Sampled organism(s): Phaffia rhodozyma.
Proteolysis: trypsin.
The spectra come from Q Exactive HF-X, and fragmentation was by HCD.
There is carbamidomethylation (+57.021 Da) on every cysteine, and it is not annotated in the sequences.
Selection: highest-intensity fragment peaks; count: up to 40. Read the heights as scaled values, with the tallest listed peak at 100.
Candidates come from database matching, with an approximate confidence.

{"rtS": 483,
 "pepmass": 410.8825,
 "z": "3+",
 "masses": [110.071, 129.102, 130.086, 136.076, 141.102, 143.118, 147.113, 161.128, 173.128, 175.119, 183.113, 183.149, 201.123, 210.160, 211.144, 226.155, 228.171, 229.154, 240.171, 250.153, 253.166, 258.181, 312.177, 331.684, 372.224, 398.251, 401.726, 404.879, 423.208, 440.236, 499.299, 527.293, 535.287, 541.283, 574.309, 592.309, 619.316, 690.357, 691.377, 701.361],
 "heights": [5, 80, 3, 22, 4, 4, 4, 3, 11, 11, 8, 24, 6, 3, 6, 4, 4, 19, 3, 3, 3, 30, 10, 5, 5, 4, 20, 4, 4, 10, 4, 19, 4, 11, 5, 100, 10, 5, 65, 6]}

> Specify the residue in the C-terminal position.
Arginine, written R.

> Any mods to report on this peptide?
No, there is none to report.

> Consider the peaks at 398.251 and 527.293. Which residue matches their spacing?
It works out to 129.042, which fits glutamate (E) (residue mass 129.043).

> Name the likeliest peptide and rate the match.
LRQEYTQHR
Assignment confidence: 0.99

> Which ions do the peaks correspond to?
175.12 -> y1 +R | 312.18 -> y2 +H | 440.24 -> y3 +Q | 541.28 -> y4 +T | 398.25 -> b3 +LRQ | 527.29 -> b4 +E | 690.36 -> b5 +Y | 423.21 -> y3-NH3 | 253.17 -> b2-NH3 | 499.30 -> a4 | 404.88 -> parent-H2O 3+ | 110.07 -> imm H | 136.08 -> imm Y

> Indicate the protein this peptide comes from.
Mitochondrial zinc maintenance protein 1, mitochondrial (A0A0F7SJB7), residues 41 to 49.

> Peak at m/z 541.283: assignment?
The identity of the m/z 541.283 peak is y4: the last 4 residues (TQHR), charge 1+.

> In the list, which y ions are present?
y1, y2, y3 and y4.

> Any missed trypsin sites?
1 missed: after R2.